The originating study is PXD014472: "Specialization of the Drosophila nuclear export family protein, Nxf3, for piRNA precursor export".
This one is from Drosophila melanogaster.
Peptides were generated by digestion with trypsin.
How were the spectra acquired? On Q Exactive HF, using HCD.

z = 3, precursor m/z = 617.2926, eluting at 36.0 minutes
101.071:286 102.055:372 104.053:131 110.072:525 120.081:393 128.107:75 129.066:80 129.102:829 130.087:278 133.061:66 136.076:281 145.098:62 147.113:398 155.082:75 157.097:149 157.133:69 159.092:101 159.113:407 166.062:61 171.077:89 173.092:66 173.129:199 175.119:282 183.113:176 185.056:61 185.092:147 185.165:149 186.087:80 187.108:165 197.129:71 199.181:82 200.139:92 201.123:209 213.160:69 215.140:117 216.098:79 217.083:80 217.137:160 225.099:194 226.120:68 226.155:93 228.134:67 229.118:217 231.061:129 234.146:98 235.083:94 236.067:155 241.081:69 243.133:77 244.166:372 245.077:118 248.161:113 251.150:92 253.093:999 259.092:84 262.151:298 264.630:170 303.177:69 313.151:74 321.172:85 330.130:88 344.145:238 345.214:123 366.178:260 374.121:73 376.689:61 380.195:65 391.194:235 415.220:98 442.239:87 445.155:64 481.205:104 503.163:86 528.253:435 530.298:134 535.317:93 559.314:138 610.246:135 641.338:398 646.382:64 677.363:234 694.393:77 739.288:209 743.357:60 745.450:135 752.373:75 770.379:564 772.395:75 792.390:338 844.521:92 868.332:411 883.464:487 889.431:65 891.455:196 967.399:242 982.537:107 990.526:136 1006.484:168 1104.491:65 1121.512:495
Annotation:
175.119,y1
262.151,y2
391.194,y3
528.253,y4
264.630,y4(2+)
641.338,y5
321.172,y5(2+)
770.379,y6
883.464,y7
442.239,y7(2+)
982.537,y8
253.093,b2
366.178,b3
481.205,b4
610.246,b5
739.288,b6
868.332,b7
967.399,b8
752.373,y6-H2O
376.689,y6-H2O(2+)
235.083,b2-H2O
225.099,a2
374.121,internal-DEE
380.195,internal-ELH
503.163,internal-DEEE
102.055,E immonium
110.072,H immonium
Best match: DHIDEEEVIELHESR
Match probability: 99%
PTMs: none
Mass error: +3.8 ppm
Matched intensity: 39%
Cleavages seen: 13 of 14
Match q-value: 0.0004
Stretches of unproven order: D1-H2